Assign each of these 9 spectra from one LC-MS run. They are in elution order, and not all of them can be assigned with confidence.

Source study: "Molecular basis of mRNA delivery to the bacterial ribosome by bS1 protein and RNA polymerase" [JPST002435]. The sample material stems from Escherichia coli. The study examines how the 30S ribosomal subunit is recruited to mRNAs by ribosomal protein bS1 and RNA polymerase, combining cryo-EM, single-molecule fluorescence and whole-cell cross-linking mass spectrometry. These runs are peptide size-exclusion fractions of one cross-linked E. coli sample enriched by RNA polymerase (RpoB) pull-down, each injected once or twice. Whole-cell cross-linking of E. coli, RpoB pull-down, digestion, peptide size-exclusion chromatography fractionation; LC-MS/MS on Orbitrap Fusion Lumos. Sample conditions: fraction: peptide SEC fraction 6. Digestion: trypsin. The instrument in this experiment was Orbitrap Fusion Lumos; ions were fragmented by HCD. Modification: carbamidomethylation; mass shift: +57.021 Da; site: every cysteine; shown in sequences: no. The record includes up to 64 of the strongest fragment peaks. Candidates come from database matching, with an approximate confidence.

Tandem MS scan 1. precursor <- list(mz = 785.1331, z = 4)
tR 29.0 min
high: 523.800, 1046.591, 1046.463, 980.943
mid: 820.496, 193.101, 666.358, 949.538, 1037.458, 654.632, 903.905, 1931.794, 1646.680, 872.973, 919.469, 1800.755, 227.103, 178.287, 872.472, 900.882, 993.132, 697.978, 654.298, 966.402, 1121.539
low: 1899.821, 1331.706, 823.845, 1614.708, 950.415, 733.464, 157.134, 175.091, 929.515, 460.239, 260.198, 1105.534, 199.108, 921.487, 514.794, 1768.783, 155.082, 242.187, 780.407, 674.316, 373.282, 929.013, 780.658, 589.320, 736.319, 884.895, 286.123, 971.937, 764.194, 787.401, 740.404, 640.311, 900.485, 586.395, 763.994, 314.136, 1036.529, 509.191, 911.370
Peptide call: TKM[+15.9949]YKN[+0.9840]IVDGNHQMEPGMPESFNVLLK (0.65) / TKMYKN[+0.9840]IVDGNHQM[+15.9949]EPGMPESFNVLLK (0.10) / TKM[+15.9949]YKNIVDGN[+0.9840]HQMEPGMPESFNVLLK (0.05)
The fragments leave the site open.
Marked peaks, taking the likeliest candidate:
m/z 155.082: internal PG
m/z 199.108: internal EP-CO
m/z 227.103: internal EP
m/z 242.187: y2-H2O+
m/z 260.198: y2+
m/z 286.123: internal PGM
m/z 314.136: internal PES
m/z 373.282: y3+
m/z 514.794: y9-H2O++
m/z 523.800: y9++
m/z 586.395: y5+
m/z 589.320: y10++
m/z 654.298: b17+++
m/z 654.632: b17+++ isotope
m/z 666.358: y12++
m/z 674.316: internal PESFNV
m/z 697.978: b18+++
m/z 733.464: y6+
m/z 787.401: y14-H2O++
m/z 820.496: y7+
m/z 903.905: b15++
m/z 949.538: y8+
m/z 980.943: b17++
m/z 1037.458: b18-H2O++
m/z 1046.463: b18++
m/z 1046.591: y9+
m/z 1121.539: y20++
m/z 1331.706: y12+

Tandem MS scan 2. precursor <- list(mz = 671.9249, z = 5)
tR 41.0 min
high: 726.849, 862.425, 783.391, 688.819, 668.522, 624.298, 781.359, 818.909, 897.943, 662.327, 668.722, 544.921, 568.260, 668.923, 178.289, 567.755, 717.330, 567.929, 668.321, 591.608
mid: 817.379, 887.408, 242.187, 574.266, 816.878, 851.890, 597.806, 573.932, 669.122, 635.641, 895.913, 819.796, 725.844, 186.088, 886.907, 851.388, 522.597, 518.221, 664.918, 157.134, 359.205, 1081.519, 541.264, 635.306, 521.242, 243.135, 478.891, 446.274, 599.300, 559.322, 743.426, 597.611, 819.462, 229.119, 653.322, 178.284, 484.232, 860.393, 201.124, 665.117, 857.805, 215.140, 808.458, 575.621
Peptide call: HMTADAAAHEVIEGQASALEELDDEYLKE[+14.0157]R (0.25)
Marked peaks:
m/z 186.088: internal GQ
m/z 201.124: internal EV-CO
m/z 215.140: internal IE-CO
m/z 229.119: internal EV
m/z 242.187: internal LK
m/z 243.135: internal IE
m/z 446.274: y3+
m/z 518.221: b10++
m/z 521.242: b15+++
m/z 522.597: y12+++
m/z 541.264: y8++
m/z 544.921: b16+++
m/z 567.755: b11++
m/z 568.260: b11++ isotope
m/z 573.932: b17+++
m/z 574.266: b17+++ isotope
m/z 597.611: b18+++
m/z 597.806: y9++
m/z 624.298: b12++
m/z 635.306: b19+++
m/z 635.641: b19+++ isotope
m/z 653.322: y10-H2O++
m/z 662.327: y10++
m/z 668.321: p-H2O^5
m/z 668.522: p-NH3^5
m/z 668.722: p-NH3^5 isotope
m/z 668.923: p-NH3^5 2nd isotope
m/z 669.122: p-NH3^5 3rd isotope
m/z 688.819: b13++
m/z 717.330: b14++
m/z 726.849: y11++
m/z 781.359: b15++
m/z 783.391: y12++
m/z 816.878: b16++
m/z 817.379: b16++ isotope
m/z 818.909: y13++
m/z 851.388: b17-H2O++
m/z 851.890: b17-H2O++ isotope
m/z 860.393: b17++
m/z 862.425: y14++
m/z 886.907: b18-H2O++
m/z 887.408: b18-NH3++
m/z 895.913: b18++
m/z 897.943: y15++
m/z 1081.519: y8+

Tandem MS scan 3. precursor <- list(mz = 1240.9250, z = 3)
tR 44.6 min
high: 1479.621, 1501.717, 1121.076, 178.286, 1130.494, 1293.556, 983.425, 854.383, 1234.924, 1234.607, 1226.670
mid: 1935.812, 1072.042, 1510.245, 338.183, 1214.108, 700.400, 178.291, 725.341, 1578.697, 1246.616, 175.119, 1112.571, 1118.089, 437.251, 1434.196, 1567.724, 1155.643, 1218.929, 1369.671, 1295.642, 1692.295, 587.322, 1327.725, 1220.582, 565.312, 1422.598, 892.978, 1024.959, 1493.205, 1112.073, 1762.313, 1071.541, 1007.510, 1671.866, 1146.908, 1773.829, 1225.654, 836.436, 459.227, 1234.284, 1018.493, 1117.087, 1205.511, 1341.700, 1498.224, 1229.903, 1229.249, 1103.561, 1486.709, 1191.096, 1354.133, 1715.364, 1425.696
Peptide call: VVMEKPLGTSLATSQEINDQVGEYFEECQVYR picked at isotope +1 (0.90)
Formula: C161H251N41O56S2; Protein's organism: Escherichia coli
Marked peaks:
m/z 175.119: y1+
m/z 338.183: y2+
m/z 437.251: y3+
m/z 459.227: b4+
m/z 565.312: y4+
m/z 587.322: b5+
m/z 725.341: y5+
m/z 836.436: b16++
m/z 854.383: y6+
m/z 892.978: b17++
m/z 983.425: y7+
m/z 1007.510: b19++
m/z 1024.959: y16++
m/z 1071.541: b20++
m/z 1072.042: b20++ isotope
m/z 1112.073: b21-H2O++
m/z 1112.571: b21-NH3++
m/z 1121.076: b21++
m/z 1130.494: y8+
m/z 1155.643: b11+
m/z 1214.108: b23++
m/z 1226.670: b12+
m/z 1234.924: p-NH3+++
m/z 1293.556: y9+
m/z 1295.642: b24++
m/z 1327.725: b13+
m/z 1422.598: y10+
m/z 1479.621: y11+
m/z 1498.224: b27++
m/z 1578.697: y12+
m/z 1671.866: b16+
m/z 1935.812: y15+

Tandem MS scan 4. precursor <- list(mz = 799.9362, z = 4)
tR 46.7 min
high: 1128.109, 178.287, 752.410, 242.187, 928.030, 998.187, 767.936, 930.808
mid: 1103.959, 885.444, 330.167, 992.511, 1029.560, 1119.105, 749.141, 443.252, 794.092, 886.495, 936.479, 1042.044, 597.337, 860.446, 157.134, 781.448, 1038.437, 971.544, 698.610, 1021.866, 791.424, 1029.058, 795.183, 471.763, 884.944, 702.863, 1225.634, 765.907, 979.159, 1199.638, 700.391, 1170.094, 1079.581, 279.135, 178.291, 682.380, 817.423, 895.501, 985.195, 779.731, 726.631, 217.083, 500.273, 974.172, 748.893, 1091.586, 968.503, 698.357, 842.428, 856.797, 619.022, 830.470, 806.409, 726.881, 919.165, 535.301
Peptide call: TDLISVAVE[+14.0157]PTDSPVIAQALAGEEIKPGPHK (0.40)
Marked peaks:
m/z 217.083: b2+
m/z 330.167: b3+
m/z 443.252: b4+
m/z 500.273: internal EEIK
m/z 535.301: y5+
m/z 619.022: y18+++
m/z 682.380: b7-H2O+
m/z 700.391: b7+
m/z 752.410: y22+++
m/z 781.448: b8-H2O+
m/z 856.797: y25+++
m/z 928.030: y18++
m/z 971.544: y19++
m/z 1029.058: y20++
m/z 1029.560: y20++ isotope
m/z 1079.581: y21++
m/z 1091.586: y10+
m/z 1119.105: y22-H2O++
m/z 1128.109: y22++
m/z 1199.638: y23++

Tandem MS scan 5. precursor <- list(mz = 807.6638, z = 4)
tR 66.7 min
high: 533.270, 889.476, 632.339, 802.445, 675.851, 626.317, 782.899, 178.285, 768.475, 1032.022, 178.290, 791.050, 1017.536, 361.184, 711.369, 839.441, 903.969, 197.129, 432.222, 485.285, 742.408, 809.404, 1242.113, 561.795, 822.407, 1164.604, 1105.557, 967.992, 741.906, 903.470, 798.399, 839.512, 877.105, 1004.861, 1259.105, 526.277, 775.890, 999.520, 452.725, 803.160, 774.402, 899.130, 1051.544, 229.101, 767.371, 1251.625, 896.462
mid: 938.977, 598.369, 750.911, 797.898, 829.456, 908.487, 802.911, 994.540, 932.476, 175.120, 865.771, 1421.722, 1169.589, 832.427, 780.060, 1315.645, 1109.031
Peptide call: YPHLPYQFQASEN[+0.9840]GLPMIETAAGLLNPVR (0.65) / YPHLPYQ[+0.9840]FQASENGLPMIETAAGLLNPVR (0.05) / YPHLPYQFQ[+0.9840]ASENGLPMIETAAGLLNPVR (0.05)
The fragments leave the site open.
Marked peaks, taking the likeliest candidate:
m/z 175.120: y1+
m/z 485.285: y4+
m/z 598.369: y5+
m/z 768.475: y7+
m/z 803.160: p-H2O++++
m/z 839.512: y8+
m/z 1109.031: b19++
m/z 1259.105: b23++
m/z 1315.645: b24++

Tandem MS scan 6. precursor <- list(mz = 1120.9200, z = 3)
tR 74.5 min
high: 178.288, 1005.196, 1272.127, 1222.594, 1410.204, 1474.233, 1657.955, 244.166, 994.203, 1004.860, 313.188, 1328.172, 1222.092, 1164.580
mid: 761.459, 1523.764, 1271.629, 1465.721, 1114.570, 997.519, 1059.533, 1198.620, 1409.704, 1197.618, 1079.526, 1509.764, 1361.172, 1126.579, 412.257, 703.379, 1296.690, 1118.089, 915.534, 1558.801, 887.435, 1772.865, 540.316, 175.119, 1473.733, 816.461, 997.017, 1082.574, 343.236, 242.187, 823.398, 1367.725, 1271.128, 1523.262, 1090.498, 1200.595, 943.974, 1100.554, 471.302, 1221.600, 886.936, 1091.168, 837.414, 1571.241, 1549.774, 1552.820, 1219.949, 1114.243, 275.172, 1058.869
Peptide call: KYLGTVVPGNDNFFAALNAAVASDGTFIYVPK picked at isotope +1 (0.80) / KYLGTVVPGNDN[+0.9840]FFAALNAAVASDGTFIYVPK (0.05)
A deamidated peptide is hard to tell from a heavier isotope of the unmodified one.
Protein's organism: Escherichia coli
Marked peaks, taking the likeliest candidate:
m/z 244.166: y2+
m/z 343.236: y3+
m/z 761.459: b7+
m/z 915.534: b9+
m/z 997.017: b19++
m/z 997.519: b19++ isotope
m/z 1126.579: y10+
m/z 1197.618: y11+
m/z 1198.620: y11+ isotope
m/z 1296.690: y12+
m/z 1367.725: y13+
m/z 1552.820: y15+
m/z 1558.801: b30++

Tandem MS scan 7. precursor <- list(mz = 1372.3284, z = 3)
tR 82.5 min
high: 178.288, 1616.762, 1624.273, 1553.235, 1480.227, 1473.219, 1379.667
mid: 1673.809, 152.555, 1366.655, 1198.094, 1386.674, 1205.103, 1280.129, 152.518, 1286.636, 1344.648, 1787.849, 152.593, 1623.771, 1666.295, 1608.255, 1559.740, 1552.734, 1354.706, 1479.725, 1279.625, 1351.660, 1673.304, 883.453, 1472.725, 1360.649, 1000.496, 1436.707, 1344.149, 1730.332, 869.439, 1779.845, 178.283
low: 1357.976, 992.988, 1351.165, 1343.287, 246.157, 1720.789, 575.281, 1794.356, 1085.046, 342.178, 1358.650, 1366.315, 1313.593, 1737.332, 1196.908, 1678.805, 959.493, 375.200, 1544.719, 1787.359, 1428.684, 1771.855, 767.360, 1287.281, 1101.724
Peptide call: IE[+14.0157]DGINQVQCSVAEYPEAITYLLEQYDRVEAEEAR (0.20) / IED[+14.0157]GINQVQCSVAEYPEAITYLLEQYDRVEAEEAR (0.10)
The fragments leave the site open.
Marked peaks, taking the likeliest candidate:
m/z 246.157: y2+
m/z 342.178: internal NQV
m/z 375.200: y3+
m/z 575.281: y5+
m/z 767.360: b7-NH3+
m/z 883.453: b8+
m/z 959.493: y8+
m/z 992.988: y16++
m/z 1085.046: y18++
m/z 1198.094: y20++
m/z 1279.625: y21++
m/z 1280.129: y21++ isotope
m/z 1344.149: y22++
m/z 1344.648: y22++ isotope
m/z 1366.315: p-H2O+++
m/z 1366.655: p-NH3+++
m/z 1379.667: y23++
m/z 1428.684: b13+
m/z 1472.725: y25++
m/z 1473.219: y25++ isotope
m/z 1552.734: y26++
m/z 1553.235: y26++ isotope
m/z 1608.255: y27-NH3++
m/z 1616.762: y27++
m/z 1666.295: y28++
m/z 1720.789: b15+
m/z 1730.332: y29++
m/z 1787.359: y30++
m/z 1787.849: y30++ isotope

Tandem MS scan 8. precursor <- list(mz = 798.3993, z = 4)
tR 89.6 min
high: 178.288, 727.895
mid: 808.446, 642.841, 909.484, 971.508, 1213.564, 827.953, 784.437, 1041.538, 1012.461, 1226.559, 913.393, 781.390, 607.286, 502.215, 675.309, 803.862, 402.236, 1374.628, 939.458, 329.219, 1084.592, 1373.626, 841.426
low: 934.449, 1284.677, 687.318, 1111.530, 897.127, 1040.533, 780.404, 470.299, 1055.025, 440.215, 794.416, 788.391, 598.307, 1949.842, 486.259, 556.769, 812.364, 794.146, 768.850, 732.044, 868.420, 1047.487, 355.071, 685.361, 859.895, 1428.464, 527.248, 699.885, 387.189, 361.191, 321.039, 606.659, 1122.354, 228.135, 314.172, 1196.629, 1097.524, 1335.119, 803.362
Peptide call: TDGLDPDQAVVDFYSLGLGE[+14.0157]IYPIAASHGR (0.85)
Formula: C143H216N36O47; Protein's organism: Escherichia coli
Marked peaks:
m/z 228.135: internal GLG
m/z 314.172: internal VVD
m/z 387.189: b4+
m/z 486.259: y9++
m/z 502.215: b5+
m/z 598.307: y6+
m/z 606.659: y17+++
m/z 642.841: y12++
m/z 727.895: y14++
m/z 784.437: y15++
m/z 794.146: p-NH3++++
m/z 808.446: y8+
m/z 827.953: y16++
m/z 897.127: y25+++
m/z 909.484: y17++
m/z 913.393: b9+
m/z 971.508: y9+
m/z 1012.461: b10+
m/z 1040.533: y19++
m/z 1084.592: y10+
m/z 1111.530: b11+
m/z 1226.559: b12+
m/z 1284.677: y12+
m/z 1373.626: b13+
m/z 1374.628: b13+ isotope

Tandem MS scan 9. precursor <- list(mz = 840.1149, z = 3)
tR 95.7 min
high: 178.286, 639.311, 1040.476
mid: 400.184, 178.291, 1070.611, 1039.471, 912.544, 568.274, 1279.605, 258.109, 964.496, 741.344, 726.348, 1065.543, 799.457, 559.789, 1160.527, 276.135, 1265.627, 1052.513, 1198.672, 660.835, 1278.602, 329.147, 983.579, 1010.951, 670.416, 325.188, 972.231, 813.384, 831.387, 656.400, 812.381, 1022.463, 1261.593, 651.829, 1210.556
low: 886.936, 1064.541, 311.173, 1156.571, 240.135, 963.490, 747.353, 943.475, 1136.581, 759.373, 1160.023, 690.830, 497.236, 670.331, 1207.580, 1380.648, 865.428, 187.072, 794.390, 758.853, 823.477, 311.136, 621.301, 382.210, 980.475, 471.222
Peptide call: FQTAFAQLADNLQSALE[+14.0157]PILADK (0.25) / FQTAFAQLADNLQSALEPILAD[+14.0157]K (0.10)
The fragments leave the site open.
Marked peaks, taking the likeliest candidate:
m/z 276.135: b2+
m/z 656.400: y6+
m/z 794.390: b7+
m/z 799.457: y7+
m/z 912.544: y8+
m/z 983.579: y9+
m/z 1070.611: y10+
m/z 1198.672: y11+
m/z 1207.580: b11+